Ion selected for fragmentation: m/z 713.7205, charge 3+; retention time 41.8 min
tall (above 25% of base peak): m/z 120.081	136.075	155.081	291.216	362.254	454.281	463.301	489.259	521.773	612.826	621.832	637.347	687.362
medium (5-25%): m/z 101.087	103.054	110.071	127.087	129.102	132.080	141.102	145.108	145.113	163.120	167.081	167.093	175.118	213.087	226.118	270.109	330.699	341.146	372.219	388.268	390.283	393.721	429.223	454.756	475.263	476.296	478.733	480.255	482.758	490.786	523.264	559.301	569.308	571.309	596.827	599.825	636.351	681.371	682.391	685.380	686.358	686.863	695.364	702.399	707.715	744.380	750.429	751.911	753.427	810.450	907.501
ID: (itraq4)-SQSVRPGADVTFIC(pam)TAK(itraq4) [very likely]
Modified residues: an iTRAQ 4-plex tag on the N-terminus, propionamide on C14 and an iTRAQ 4-plex tag on K17
Formula: C87[13C]6H155N25[15N]2O28S
Calculated monoisotopic mass: 2138.1398 Da
Mass error: -0.0 ppm
Share of listed intensity explained: 54%
Bond coverage: 9 of 16
Protein's organism: Homo sapiens
Residues the ladder does not order: S1-R5, P6-D9
Identified fragments: 120.081 (Imm-F), 127.087 (internal PG-CO), 155.081 (internal PG), 226.118 (internal PGA), 291.216 (y1), 341.146 (internal PGAD), 362.254 (y2), 429.223 (b3-H2O), 463.301 (y3), 521.773 (b9++), 571.309 (b10++), 612.826 (b11-H2O++), 621.832 (b11++), 637.347 (y4), 685.380 (b5-NH3), 686.358 (b12-H2O++), 686.863 (b12-NH3++), 687.362 (b12-NH3++ 13C), 695.364 (b12++), 702.399 (b5), 707.715 (precursor-H2O+++), 750.429 (y5), 751.911 (b13++)

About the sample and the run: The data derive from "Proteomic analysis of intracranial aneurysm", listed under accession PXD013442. Sample organism: Homo sapiens. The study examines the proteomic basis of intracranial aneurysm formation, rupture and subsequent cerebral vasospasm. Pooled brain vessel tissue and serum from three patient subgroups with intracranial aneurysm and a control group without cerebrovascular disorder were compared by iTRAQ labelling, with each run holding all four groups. The sample: material: brain vessel tissue; groups in itraq mix: control and three intracranial aneurysm subgroups (pooled). The proteins had been digested by trypsin. Fragmentation by HCD; spectra measured on LTQ Orbitrap.